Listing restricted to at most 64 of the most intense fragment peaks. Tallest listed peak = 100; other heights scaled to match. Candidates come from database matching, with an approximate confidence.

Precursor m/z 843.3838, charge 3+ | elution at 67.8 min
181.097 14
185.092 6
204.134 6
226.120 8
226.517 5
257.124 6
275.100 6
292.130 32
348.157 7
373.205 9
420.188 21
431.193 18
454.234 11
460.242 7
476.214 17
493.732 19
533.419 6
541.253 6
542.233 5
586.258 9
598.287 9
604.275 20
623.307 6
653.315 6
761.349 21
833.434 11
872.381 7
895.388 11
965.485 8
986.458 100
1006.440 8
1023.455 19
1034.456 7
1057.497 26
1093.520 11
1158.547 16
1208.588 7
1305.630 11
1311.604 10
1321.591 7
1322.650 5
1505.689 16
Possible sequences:
1. YQQPSYQQPSYTAPQYGSSYGK - 0.99
Formula: C114H158N28O38
Calculated monoisotopic mass: 2527.1292 Da
Intensity explained: 74%
Protein: Uncharacterized protein (RvY_17139-4, A0A1D1W1J5)
Protein positions: 154-175
Species: Ramazzottius varieornatus
Observed mass: 2527.130 Da
Residues the ladder does not order: Y1-Q2, Y6-Q7, P9-S10, P14-Q15, S19-Y20, G21-K22
Peak assignments: 204.134 y2, 454.234 y4, 541.253 y5, 598.287 y6, 761.349 y7, 986.458 y9, 493.732 y9 2+, 1057.497 y10, 1158.547 y11, 1321.591 y12, 1505.689 y14, 1006.440 y18 2+, 292.130 b2, 420.188 b3, 604.275 b5, 895.388 b7, 1023.455 b8, 872.381 y8-NH3, 275.100 b2-NH3, 586.258 b5-H2O, 185.092 internal PS, 226.120 internal QP, 257.124 internal QQ, 348.157 internal PSY, 476.214 internal QPSY

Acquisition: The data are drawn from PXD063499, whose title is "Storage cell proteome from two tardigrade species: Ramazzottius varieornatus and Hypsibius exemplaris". The study covers Ramazzottius varieornatus and Hypsibius exemplaris. Sample conditions: material: storage cells; treatment: starved 48 h. Digestion: trypsin. The measurements used Orbitrap Exploris 480 as the mass spectrometer and HCD for fragmentation.